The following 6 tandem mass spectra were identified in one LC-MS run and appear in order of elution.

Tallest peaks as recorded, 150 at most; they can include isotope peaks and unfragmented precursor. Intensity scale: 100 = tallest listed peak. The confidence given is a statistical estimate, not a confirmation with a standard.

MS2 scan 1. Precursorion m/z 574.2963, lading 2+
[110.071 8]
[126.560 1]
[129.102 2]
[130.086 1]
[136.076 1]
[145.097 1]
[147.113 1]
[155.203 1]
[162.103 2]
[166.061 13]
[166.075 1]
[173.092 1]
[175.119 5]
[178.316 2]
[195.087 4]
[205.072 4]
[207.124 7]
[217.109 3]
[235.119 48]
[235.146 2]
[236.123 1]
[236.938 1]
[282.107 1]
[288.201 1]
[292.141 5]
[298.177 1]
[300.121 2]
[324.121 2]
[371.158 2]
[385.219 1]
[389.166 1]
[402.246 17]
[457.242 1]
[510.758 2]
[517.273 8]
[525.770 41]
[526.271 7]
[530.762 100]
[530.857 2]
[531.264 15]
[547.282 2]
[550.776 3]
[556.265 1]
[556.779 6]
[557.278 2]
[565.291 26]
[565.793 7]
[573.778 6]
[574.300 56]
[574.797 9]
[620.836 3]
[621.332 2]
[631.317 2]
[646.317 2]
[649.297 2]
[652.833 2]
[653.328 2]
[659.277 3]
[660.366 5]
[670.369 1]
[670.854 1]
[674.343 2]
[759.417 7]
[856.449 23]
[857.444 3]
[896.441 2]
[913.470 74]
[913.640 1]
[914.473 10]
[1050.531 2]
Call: PHGPLEDNLR
Assignment confidence: high, 99%
Peak identities: {"110.07": "imm H", "175.12": "y1", "195.09": "int HG", "207.12": "a2", "217.11": "b2-H2O", "235.12": "b2", "236.12": "b2 isotope", "288.20": "y2", "292.14": "b3", "385.22": "y3-NH3", "402.25": "y3", "457.24": "y8 2+", "517.27": "y4", "525.77": "y9 2+", "526.27": "y9 2+ isotope", "565.29": "precursor-H2O 2+", "565.79": "precursor-H2O 2+ isotope", "574.30": "precursor 2+", "574.80": "precursor 2+ isotope", "631.32": "b6", "646.32": "y5", "856.45": "y7", "896.44": "y8-NH3", "913.47": "y8", "914.47": "y8 isotope", "1050.53": "y9"}

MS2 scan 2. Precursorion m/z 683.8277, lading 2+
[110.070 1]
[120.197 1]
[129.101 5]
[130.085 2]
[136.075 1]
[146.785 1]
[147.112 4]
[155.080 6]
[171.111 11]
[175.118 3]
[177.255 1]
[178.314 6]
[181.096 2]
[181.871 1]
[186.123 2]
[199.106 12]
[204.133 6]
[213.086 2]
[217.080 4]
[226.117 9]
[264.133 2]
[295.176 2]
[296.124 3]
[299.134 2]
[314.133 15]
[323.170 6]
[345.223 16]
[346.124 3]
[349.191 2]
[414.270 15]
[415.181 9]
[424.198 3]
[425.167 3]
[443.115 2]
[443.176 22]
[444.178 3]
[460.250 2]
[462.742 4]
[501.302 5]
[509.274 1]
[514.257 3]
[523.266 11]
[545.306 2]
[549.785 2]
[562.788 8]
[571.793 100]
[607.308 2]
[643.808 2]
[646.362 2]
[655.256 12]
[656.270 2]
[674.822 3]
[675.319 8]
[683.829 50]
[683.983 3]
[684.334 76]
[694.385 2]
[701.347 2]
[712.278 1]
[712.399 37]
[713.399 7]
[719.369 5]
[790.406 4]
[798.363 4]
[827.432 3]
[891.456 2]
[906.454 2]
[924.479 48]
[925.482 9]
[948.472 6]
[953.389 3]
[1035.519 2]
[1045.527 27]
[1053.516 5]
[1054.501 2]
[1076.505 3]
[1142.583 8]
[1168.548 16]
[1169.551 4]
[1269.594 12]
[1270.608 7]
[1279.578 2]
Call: PTDEPDPNSPLGK
Assignment confidence: high, 99%
Peak identities: {"129.10": "y1-H2O", "130.09": "y1-NH3", "147.11": "y1", "171.11": "a2", "181.10": "b2-H2O", "186.12": "y2-H2O", "199.11": "b2", "204.13": "y2", "213.09": "int PD", "217.08": "int TD", "296.12": "b3-H2O", "299.13": "int PNS", "314.13": "b3", "346.12": "int TDE", "414.27": "y4", "415.18": "a4", "425.17": "b4-H2O", "443.18": "b4", "444.18": "b4 isotope", "462.74": "y9 2+", "501.30": "y5", "509.27": "int PNSPL", "655.26": "b6", "674.82": "precursor-H2O 2+", "675.32": "precursor-NH3 2+", "683.83": "precursor 2+", "684.33": "precursor 2+ isotope", "694.39": "y7-H2O", "712.40": "y7", "713.40": "y7 isotope", "827.43": "y8", "924.48": "y9", "925.48": "y9 isotope", "953.39": "b9", "1035.52": "y10-H2O", "1053.52": "y10", "1168.55": "y11", "1169.55": "y11 isotope", "1269.59": "y12", "1270.61": "y12 isotope"}

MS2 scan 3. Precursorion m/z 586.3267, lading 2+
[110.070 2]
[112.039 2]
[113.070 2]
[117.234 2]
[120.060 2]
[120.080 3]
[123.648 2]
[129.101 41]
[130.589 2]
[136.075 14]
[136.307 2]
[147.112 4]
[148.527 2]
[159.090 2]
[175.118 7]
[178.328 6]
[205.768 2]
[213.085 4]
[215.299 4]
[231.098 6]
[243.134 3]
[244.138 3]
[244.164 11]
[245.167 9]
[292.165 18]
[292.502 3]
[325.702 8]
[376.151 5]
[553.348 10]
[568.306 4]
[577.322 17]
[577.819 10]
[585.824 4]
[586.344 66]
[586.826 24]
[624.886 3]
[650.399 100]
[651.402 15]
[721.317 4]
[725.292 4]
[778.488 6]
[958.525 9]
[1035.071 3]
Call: ETYKPPPLAR
Assignment confidence: high, 99%
Peak identities: {"136.08": "imm Y", "175.12": "y1", "213.09": "b2-H2O", "231.10": "b2", "292.17": "int YK", "325.70": "y6 2+", "376.15": "b3-H2O", "553.35": "y5", "577.32": "precursor-H2O 2+", "577.82": "precursor-H2O 2+ isotope", "650.40": "y6", "651.40": "y6 isotope", "778.49": "y7"}

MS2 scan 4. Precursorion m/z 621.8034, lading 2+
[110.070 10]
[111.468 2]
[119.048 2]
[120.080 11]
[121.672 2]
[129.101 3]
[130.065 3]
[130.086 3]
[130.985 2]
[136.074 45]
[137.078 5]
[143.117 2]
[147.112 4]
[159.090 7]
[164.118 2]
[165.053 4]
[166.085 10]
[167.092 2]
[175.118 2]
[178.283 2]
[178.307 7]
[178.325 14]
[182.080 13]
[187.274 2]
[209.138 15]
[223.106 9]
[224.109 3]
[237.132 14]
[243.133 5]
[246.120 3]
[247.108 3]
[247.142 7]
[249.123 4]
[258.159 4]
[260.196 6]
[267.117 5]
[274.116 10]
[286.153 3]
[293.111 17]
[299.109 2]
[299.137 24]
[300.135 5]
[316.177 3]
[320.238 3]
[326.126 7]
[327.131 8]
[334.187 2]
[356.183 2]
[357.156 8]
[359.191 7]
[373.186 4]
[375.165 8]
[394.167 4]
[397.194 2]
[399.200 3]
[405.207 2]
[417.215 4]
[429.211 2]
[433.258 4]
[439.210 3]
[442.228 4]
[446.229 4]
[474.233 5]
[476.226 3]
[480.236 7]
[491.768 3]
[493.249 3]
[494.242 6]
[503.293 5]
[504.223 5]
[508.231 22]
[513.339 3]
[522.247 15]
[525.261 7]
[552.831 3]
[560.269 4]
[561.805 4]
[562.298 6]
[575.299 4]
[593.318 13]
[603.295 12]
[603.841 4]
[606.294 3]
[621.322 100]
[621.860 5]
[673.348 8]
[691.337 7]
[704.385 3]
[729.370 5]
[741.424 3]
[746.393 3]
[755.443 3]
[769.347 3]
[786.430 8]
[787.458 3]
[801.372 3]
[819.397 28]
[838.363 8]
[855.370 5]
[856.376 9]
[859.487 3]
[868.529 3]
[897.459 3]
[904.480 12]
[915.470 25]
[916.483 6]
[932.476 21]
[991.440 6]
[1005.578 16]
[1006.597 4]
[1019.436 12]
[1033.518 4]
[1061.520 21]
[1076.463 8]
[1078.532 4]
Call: RLYEEQLEY
Assignment confidence: high, 98%
Peak identities: {"136.07": "imm Y", "137.08": "imm Y isotope", "182.08": "y1", "293.11": "y2-H2O", "433.26": "b3", "562.30": "b4", "691.34": "b5", "801.37": "b6-H2O", "819.40": "b6", "904.48": "a7", "915.47": "b7-NH3", "932.48": "b7", "1061.52": "b8"}

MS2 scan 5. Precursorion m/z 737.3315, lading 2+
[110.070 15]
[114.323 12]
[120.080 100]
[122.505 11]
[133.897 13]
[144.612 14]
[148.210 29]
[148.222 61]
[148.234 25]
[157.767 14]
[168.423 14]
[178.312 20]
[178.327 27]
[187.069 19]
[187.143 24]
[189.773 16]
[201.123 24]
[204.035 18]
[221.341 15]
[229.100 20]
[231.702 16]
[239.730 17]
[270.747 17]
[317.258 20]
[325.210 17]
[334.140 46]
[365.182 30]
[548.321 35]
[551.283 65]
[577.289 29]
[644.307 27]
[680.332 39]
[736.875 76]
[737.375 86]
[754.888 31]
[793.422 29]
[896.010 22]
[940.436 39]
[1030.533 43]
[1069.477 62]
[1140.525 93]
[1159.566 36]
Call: DAFAEM[Oxidation]LESVW[Dioxidation]K
Assignment confidence: fairly high, 90%
Peak identities: {"120.08": "imm F", "187.07": "b2", "334.14": "b3", "365.18": "y2", "551.28": "y4", "644.31": "y10 2+", "680.33": "y5", "793.42": "y6", "940.44": "y7", "1069.48": "y8", "1140.53": "y9"}

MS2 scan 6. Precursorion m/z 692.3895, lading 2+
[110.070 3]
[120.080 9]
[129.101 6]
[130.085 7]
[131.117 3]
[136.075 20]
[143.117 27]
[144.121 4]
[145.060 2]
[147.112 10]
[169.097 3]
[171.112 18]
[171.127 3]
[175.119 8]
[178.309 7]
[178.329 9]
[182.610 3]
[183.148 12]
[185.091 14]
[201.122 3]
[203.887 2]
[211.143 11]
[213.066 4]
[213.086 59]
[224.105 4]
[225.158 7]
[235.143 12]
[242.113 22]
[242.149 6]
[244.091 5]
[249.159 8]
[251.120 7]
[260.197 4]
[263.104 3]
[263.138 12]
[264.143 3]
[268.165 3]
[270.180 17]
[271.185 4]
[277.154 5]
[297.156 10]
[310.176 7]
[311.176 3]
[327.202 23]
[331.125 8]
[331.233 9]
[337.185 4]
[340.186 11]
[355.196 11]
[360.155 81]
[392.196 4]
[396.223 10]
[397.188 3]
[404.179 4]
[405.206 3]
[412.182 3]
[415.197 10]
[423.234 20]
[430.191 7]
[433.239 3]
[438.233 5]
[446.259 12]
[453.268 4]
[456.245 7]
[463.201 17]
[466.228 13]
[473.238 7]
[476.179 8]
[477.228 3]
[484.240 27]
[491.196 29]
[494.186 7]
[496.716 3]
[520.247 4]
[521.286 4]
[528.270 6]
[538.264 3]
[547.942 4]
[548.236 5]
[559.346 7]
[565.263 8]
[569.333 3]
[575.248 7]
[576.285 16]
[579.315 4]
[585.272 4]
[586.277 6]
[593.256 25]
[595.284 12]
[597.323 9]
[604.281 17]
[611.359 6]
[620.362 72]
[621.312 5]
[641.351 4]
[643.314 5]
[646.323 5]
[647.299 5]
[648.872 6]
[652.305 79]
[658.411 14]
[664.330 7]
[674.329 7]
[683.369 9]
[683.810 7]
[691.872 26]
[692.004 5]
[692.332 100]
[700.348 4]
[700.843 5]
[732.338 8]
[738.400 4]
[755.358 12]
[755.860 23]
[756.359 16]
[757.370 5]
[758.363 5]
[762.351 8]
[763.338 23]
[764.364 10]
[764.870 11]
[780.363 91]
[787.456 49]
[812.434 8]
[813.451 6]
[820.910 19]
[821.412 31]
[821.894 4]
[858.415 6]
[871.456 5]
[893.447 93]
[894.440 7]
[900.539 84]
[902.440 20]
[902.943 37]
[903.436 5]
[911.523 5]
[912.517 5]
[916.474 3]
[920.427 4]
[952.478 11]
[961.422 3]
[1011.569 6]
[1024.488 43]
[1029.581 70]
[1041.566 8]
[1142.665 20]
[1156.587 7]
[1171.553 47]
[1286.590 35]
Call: SGPLEIEVIDAIK
Assignment confidence: high, 99%
Peak identities: {"129.10": "y1-H2O", "130.09": "y1-NH3", "145.06": "b2", "147.11": "y1", "224.11": "b3-H2O", "242.11": "b3", "260.20": "y2", "268.17": "int GPL", "327.20": "a4", "331.23": "y3", "337.19": "b4-H2O", "340.19": "int PLE", "355.20": "b4", "446.26": "y4", "453.27": "int PLEI", "456.25": "a5", "466.23": "b5-H2O", "484.24": "b5", "559.35": "y5", "579.32": "b6-H2O", "597.32": "b6", "611.36": "y11-H2O 2+", "620.36": "y11 2+", "648.87": "y12 2+", "658.41": "y6", "787.46": "y7", "900.54": "y8", "1011.57": "y9-H2O", "1029.58": "y9", "1142.67": "y10"}

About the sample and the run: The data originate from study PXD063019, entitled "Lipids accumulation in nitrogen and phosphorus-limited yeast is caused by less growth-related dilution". The study's record names Yarrowia lipolytica and Rhodotorula toruloides. Conditions of this sample: strain: IFO0880; material: cells; method: label-free data-dependent acquisition, Orbitrap Fusion Lumos. The enzyme used for digestion was trypsin. For these spectra the fragmentation method was HCD.